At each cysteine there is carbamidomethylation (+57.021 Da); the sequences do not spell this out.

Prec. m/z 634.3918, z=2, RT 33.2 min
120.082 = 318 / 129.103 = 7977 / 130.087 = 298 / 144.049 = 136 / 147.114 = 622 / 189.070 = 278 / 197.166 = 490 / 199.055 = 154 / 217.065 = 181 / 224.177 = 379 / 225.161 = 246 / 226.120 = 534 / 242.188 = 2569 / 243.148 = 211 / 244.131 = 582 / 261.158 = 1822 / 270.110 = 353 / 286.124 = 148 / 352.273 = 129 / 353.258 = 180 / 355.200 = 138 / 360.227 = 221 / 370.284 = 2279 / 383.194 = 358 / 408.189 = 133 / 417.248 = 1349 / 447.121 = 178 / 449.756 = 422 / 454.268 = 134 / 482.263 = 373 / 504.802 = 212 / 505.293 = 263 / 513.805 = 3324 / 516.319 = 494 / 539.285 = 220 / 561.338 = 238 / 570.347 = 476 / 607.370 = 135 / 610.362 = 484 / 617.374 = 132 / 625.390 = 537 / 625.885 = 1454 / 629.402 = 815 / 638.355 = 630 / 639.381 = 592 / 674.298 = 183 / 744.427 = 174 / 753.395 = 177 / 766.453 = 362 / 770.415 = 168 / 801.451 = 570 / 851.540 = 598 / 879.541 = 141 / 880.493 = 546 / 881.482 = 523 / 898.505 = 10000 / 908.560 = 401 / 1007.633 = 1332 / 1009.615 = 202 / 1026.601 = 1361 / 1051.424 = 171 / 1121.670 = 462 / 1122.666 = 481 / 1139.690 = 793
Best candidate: KLKPGDLVGVNK
Estimated probability: 0.99
PTMs: none
Formula: C57H102N16O16
Precursor mass error: +2.4 ppm
Explained intensity: 89%
Cleavages seen: 11 of 11
Protein's organism: Homo sapiens
Observed mass: 1266.769 Da
Residues whose order the peaks leave open: none
Peak labels:
147.114  y1
261.158  y2
360.227  y3
417.248  y4
516.319  y5
629.402  y6
744.427  y7
801.451  y8
898.505  y9
449.756  y9++
1026.601  y10
513.805  y10++
1139.690  y11
570.347  y11++
242.188  b2
370.284  b3
639.381  b6
851.540  b8
908.560  b9
1007.633  b10
1121.670  b11
561.338  b11++
129.103  y1-H2O
130.087  y1-NH3
243.148  y2-H2O
244.131  y2-NH3
880.493  y9-H2O
881.482  y9-NH3
504.802  y10-H2O++
505.293  y10-NH3++
1122.666  y11-NH3
224.177  b2-H2O
225.161  b2-NH3
352.273  b3-H2O
353.258  b3-NH3
625.390  precursor-H2O++
625.885  precursor-NH3++
270.110  internal-PGD
383.194  internal-PGDL
482.263  internal-PGDLV
539.285  internal-PGDLVG

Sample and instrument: This sample is of Homo sapiens origin. The technique used to fragment the peptides was HCD.